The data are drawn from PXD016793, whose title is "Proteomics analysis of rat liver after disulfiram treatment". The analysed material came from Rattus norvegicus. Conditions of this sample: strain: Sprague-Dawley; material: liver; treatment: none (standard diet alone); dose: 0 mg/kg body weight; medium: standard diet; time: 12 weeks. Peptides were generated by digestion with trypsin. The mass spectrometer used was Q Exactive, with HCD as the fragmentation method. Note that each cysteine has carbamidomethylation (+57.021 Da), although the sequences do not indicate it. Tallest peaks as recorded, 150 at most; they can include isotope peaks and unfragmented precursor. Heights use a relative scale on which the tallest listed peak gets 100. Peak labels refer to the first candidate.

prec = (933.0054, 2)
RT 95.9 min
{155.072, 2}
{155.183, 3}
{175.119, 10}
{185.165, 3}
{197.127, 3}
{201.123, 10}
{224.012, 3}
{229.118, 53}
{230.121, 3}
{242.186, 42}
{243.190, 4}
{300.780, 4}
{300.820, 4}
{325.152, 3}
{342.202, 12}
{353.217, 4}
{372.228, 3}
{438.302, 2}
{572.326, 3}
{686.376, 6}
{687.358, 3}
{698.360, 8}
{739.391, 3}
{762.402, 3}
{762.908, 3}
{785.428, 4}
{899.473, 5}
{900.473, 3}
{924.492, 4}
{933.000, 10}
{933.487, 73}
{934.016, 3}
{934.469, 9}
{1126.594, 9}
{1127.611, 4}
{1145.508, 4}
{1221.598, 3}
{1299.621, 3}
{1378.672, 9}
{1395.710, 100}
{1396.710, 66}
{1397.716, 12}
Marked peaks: 175.119 y1, 572.326 y4, 686.376 y5, 785.428 y6, 899.473 y7, 1126.594 y9, 1395.710 y12, 698.360 y12^2, 762.402 y13^2, 229.118 b2, 342.202 b3, 739.391 b7, 1378.672 y12-NH3, 201.123 a2, 924.492 parent-NH3^2, 933.000 parent^2, 242.186 int. LK, 230.121 b2 M+1, 243.190 int. LK M+1, 762.908 y13^2 M+1, 900.473 y7 M+1, 1396.710 y12 M+1, 1397.716 y12 M+2
Top hit: VELKPGDNLNVNFHLR (near certain)
Modifications: none
Chemical formula: C83H133N25O24
Mass error: +0.4 ppm
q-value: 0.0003
Organism: Rattus norvegicus
Observed mass: 1863.996 Da
Residues whose order the peaks leave open: V1-E2, P5-D7, N8-L9, F13-L15